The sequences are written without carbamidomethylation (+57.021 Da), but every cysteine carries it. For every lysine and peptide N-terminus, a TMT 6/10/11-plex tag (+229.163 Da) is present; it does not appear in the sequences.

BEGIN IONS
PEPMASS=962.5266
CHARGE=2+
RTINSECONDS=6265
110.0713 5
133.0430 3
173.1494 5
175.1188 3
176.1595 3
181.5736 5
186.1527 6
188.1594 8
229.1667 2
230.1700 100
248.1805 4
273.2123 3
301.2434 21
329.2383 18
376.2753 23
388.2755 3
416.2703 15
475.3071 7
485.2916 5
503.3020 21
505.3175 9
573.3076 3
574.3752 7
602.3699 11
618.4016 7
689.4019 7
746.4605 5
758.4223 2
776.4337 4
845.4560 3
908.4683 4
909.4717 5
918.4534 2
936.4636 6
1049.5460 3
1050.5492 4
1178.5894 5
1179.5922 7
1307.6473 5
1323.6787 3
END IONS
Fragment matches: 230.1700: whole tag | 376.2753: y1 | 301.2434: a1 | 503.3020: b3 | 329.2383: b1 | 416.2703: b2 | 602.3699: b4 | 505.3175: y2 | 475.3071: a3 | 689.4019: b5 | 574.3752: a4 | 618.4016: y3 | 1179.5922: b9 isotope | 936.4636: b7 | 485.2916: b3-H2O | 746.4605: y4 | 1178.5894: b9 | 909.4717: a7 isotope | 908.4683: a7 | 776.4337: b6 | 1050.5492: b8 isotope | 388.2755: a2 | 1049.5460: b8 | 133.0430: Imm-C(cam) | 758.4223: b6-H2O | 918.4534: b7-H2O
Possible peptides:
- VSSVSSCLEQLEK (confident)
Mods: only the fixed ones | Chemical formula: C76[13C]8H144N18[15N]2O28S | Precursor error: -0.1 ppm | Share of listed intensity explained: 84% | Backbone bonds with an ion: 12 of 12 | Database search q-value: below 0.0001 | Source protein: Huntingtin-interacting protein 1 (Hip1, Q8VD75) | Location: 653-665 | Observed mass: 1923.039 Da

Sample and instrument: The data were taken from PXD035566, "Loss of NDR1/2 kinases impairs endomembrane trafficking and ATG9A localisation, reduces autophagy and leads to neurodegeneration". Source organism: Mus musculus. Recorded for this sample: strain: C57BL/6J background; material: hippocampus; time: postnatal day 20; extract: total proteome (phospho-enrichment flow-through), high-pH reversed-phase fraction; tmt mix: 5 control and 5 Ndr1/2 double knockout hippocampi; fraction: high-pH fraction 4. The digesting enzyme was trypsin. Setup: Orbitrap Eclipse, HCD.